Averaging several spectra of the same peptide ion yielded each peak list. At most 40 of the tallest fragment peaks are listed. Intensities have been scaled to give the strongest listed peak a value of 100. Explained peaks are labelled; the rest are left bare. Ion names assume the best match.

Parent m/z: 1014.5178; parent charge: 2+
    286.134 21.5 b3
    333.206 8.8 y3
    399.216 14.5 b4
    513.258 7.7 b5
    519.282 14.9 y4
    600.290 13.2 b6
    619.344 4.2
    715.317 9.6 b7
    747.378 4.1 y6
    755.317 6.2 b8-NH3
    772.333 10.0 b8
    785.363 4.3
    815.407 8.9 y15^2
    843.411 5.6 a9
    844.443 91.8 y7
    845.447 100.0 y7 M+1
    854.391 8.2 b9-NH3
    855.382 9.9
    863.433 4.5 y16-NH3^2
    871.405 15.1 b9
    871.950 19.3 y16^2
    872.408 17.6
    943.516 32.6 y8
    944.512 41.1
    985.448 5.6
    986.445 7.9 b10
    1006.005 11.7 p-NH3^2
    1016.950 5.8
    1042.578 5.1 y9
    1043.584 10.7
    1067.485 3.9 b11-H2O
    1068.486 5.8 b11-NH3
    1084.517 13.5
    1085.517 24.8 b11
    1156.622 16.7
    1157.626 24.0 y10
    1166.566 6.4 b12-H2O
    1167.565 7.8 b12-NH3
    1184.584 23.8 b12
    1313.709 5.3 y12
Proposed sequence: DAVINSDGVN[Deamidated]VVPEVWSVK
Conf.: 99%
Modified residues: deamidation on N10; Molecular formula: C90H142N22O31; Theoretical neutral mass: 2027.0211 Da; Backbone bonds with an ion: 13 of 18; Protein: Glucose-6-phosphate isomerase, cytosolic (PHI1, P49105); Location: 105-123; Species: Zea mays; Residues whose order the peaks leave open: D1-V3, E14-V15, S17-K19

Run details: The analysed material came from Zea mays. Fragmentation = CID.